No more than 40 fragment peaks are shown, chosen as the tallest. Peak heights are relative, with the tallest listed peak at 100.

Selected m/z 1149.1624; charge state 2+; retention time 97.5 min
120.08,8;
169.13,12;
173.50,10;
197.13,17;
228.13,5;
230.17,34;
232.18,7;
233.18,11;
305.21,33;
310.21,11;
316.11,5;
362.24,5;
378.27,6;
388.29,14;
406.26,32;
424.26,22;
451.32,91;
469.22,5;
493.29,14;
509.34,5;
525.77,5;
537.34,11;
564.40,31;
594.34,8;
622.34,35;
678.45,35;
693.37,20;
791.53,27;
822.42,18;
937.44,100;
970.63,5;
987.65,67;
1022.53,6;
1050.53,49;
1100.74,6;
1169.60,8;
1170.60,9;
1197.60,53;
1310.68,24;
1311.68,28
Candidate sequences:
1) [TMTpro]-TSEAEDIFIPVLNIK[TMTpro]	0.99
Mods: a TMTpro tag on the N-terminus and a TMTpro tag on K15
Elemental formula: C93[13C]14H175N19[15N]4O31
Monoisotopic mass: 2296.3175 Da
Mass error: -3.2 ppm
Cleavages seen: 13 of 14
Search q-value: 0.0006
Precursor neutral mass: 2296.310 Da
Order not shown by the fragments: P10-V11
Fragment ions:
y1+ +K[TMTpro] 451.32
y2+ +I 564.40
y3+ +N 678.45
y4+ +L 791.53
y6+ +PV 987.65
y7+ +I 1100.74
b1+ +[TMTpro]-T 406.26
b2+ +S 493.29
b3+ +E 622.34
b4+ +A 693.37
b5+ +E 822.42
b6+ +D 937.44
b7+ +I 1050.53
b8+ +F 1197.60
b9+ +I 1310.68
y6-NH3+ 970.63
a1+ 378.27
a3+ 594.34
a7+ 1022.53
a8+ 1169.60
PV-CO internal 169.13
PV internal 197.13
LN internal 228.13
IPV internal 310.21
AED internal 316.11
PVLN internal 424.26
PVLNI internal 537.34
F immonium 120.08
whole tag 305.21
a8+ iso1 1170.60
b9+ iso1 1311.68

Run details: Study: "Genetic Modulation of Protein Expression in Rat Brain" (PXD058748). Sample species: Rattus norvegicus. Conditions of this sample: material: whole brain. The peptides result from digestion with trypsin. Instrument: Orbitrap Fusion, HCD.